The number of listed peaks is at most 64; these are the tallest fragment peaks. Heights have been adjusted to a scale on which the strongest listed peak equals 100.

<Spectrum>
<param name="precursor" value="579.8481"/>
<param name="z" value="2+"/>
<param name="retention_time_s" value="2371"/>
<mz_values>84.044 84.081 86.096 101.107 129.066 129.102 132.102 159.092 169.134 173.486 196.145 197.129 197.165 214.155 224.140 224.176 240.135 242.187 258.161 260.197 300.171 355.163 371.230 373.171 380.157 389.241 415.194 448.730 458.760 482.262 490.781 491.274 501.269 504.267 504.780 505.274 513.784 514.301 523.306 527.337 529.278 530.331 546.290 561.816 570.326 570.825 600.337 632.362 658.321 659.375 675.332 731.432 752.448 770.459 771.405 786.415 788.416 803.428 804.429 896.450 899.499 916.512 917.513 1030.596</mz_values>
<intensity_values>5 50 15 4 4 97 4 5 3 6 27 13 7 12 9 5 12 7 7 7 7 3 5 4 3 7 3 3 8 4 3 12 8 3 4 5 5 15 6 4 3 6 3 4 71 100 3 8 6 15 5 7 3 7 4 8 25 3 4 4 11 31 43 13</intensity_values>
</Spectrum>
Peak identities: 84.044: imm(E-18); 84.081: imm(K-17); 86.096: imm(L/I); 101.107: a1; 132.102: y1; 159.092: imm(W); 224.176: b2-18; 242.187: b2; 260.197: y2; 355.163: internal-KDE-18; 371.230: y3-18; 373.171: internal-KDE; 389.241: y3; 501.269: internal-KDEK; 504.267: y4; 514.301: b8(2+); 527.337: b4; 529.278: internal-WVKD; 632.362: y5; 731.432: y6; 752.448: b6-18; 770.459: b6; 899.499: b7; 917.513: y7; 1030.596: y8
Best match: KLWVKDEKL
Confidence in the match: near certain
Mass error: +0.7 ppm
Matched intensity: 31%
Cleavages seen: 8 of 8
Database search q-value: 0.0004
Source protein: Kinesin-like protein KIF23 (KIF23, Q02241)
Organism: Homo sapiens
Precursor neutral mass: 1157.682 Da
Order taken from the database: none

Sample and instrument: Sample source (organism): Homo sapiens. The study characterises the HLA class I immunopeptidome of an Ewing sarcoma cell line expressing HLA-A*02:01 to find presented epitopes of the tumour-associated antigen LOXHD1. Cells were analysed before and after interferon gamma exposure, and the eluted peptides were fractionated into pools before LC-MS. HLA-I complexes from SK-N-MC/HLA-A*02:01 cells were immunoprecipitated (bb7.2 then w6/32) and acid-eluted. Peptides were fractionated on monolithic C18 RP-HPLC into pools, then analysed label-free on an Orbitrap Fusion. Sample details: run type: fraction series; strain: SK-N-MC expressing HLA-A*02:01; material: cells; health: Ewing sarcoma; treatment: interferon gamma; dose: 100 IU/mL; time: 24 h; extract: HLA class I peptides (bb7.2 immunoprecipitation); fraction: 8. The peptides went into the measurement without being digested by a protease. The fragmentation method was HCD, and the measurements were made on Orbitrap Fusion.